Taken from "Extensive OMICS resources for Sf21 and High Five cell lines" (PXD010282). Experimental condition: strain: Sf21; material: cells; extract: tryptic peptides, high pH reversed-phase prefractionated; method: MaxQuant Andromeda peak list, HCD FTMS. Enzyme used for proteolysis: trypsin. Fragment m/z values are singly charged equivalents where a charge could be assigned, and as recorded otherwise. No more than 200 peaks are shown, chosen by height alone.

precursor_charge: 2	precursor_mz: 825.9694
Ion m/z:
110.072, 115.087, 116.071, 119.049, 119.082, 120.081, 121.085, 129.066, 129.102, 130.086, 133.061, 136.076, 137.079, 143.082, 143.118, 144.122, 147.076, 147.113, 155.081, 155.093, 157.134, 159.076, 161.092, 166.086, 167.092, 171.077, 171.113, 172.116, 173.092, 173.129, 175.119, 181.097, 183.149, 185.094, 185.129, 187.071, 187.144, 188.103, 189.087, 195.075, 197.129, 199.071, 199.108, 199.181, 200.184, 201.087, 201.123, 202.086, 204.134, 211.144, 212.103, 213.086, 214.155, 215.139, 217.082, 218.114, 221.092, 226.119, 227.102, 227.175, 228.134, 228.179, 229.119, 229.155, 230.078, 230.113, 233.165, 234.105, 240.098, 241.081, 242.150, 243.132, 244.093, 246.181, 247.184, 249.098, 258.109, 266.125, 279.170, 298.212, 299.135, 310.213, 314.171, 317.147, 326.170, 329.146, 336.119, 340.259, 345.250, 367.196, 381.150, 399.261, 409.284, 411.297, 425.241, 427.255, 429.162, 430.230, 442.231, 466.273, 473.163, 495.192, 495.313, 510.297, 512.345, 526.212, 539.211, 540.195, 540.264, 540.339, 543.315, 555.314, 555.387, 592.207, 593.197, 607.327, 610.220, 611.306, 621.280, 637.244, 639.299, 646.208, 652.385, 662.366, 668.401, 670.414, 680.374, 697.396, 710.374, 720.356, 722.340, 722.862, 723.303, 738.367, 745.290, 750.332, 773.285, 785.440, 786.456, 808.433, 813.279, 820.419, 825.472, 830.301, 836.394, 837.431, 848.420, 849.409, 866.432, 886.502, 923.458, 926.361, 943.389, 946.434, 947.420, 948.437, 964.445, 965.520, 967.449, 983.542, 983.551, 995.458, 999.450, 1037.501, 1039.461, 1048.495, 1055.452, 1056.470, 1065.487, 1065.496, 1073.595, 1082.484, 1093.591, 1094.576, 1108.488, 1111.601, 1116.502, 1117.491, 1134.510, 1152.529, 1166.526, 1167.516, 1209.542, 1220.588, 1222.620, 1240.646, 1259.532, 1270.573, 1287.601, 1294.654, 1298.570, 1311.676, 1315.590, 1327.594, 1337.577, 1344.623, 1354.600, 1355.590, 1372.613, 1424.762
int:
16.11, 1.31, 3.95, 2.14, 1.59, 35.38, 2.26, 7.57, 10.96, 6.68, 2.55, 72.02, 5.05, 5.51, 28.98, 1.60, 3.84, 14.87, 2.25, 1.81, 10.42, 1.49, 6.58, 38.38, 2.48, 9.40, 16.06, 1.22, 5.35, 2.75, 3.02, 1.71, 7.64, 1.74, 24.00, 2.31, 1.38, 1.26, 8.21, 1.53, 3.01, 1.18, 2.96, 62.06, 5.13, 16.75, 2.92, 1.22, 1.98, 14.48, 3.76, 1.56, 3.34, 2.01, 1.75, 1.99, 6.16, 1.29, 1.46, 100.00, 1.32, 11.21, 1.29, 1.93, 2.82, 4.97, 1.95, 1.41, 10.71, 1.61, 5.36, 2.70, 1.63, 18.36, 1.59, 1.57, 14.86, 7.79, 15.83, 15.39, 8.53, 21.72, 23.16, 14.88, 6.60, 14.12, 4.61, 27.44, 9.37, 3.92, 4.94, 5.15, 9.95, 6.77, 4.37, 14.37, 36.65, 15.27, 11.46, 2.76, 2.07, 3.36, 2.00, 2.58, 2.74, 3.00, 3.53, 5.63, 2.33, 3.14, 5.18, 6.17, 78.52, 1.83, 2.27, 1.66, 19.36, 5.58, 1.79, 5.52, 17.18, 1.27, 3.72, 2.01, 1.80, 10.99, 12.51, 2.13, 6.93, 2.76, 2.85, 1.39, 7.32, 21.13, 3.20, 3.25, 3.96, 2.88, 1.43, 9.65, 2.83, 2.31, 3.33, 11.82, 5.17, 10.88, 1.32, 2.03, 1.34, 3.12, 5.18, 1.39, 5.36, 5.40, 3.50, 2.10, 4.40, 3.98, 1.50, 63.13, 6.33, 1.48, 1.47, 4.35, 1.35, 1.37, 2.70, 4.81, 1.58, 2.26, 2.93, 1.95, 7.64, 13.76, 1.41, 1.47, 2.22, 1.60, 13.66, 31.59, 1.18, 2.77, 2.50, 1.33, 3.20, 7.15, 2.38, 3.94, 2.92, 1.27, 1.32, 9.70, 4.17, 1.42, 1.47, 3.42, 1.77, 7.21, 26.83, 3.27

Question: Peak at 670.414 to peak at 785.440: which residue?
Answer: Between the peaks lies a gap of 115.026, matching aspartate (D), for which the residue mass is 115.027.

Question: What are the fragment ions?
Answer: 227.175 b2, 555.387 y5, 983.542 y9, 199.181 a2, 429.162 int(PTDD), 340.259 b3, 314.171 int(LAE), 310.213 int(PLV), 246.181 y2, 639.299 int(PTDDPL), 298.212 int(LLA), 147.113 y1, 427.255 int(LLAE), 329.146 int(AEQ), 1094.576 y10-NH3, 442.231 int(LAEQ), 228.179 b2 M+1, 670.414 y6, 129.102 y1-H2O, 409.284 int(PLVV), 1311.676 y12, 345.250 y3, 1093.591 y10-H2O, 1240.646 y11, 411.297 b4, 130.086 y1-NH3, 326.170 int(DPL), 200.184 a2 M+1, 425.241 int(DPLV), 1424.762 y13, 540.339 b5, 526.212 int(PTDDP), 785.440 y7, 512.345 a5, 229.155 y2-NH3, 668.401 b6, 247.184 y2 M+1, 1111.601 y10, 1294.654 y12-NH3

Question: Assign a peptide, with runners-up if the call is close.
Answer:
1. ILLAEQPTDDPLVVK (0.99)

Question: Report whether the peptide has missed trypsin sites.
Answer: No missed sites.